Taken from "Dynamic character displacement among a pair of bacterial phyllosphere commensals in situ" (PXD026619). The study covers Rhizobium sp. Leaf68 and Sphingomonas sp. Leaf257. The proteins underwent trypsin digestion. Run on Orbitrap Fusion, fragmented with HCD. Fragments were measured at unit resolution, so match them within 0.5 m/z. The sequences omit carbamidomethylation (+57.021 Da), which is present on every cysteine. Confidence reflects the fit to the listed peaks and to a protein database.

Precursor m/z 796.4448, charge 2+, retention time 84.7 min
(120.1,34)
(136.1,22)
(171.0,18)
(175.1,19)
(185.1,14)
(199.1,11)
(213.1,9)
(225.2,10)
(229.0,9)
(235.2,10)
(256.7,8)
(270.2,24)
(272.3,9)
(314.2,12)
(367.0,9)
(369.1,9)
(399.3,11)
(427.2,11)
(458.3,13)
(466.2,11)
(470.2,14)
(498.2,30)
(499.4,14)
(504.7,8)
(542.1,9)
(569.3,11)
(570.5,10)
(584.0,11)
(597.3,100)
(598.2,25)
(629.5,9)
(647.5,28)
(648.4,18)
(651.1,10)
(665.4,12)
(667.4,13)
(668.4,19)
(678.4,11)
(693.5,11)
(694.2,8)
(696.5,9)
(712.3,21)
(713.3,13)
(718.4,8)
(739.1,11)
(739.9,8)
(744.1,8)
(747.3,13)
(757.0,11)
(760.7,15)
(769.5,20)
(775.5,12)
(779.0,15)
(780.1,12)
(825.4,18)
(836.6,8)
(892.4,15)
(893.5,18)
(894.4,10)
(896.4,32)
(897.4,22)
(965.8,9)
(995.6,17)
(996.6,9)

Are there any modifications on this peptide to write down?
No, none.

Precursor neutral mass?
Taking the proton mass 1.00728 off the m/z and then multiplying by 2 gives 1590.875 Da.

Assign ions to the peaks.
{"175.1": "y1 +R", "272.3": "y2 +P", "712.3": "y6", "825.4": "y7 +L", "896.4": "y8 +A", "498.2": "y9++ +V", "171.0": "b2 +VA", "270.2": "b3 +V", "696.5": "b7", "466.2": "b5-H2O", "678.4": "b7-H2O", "569.3": "a6", "369.1": "b4 or y3-NH3", "597.3": "y5 or b6", "995.6": "b10 or y9", "713.3": "y6 13C", "897.4": "y8 13C"}

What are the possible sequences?
1) VAVVDLVALDPNNPR, 0.99

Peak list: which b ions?
b2, b3 and b7.

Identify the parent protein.
Circularly permuted type 2 ATP-grasp protein (HKX05_08980, A0A7Y7QUC2, Sphingomonas sanguinis), residues 718 to 732; number of other genes with the same peptide: 4.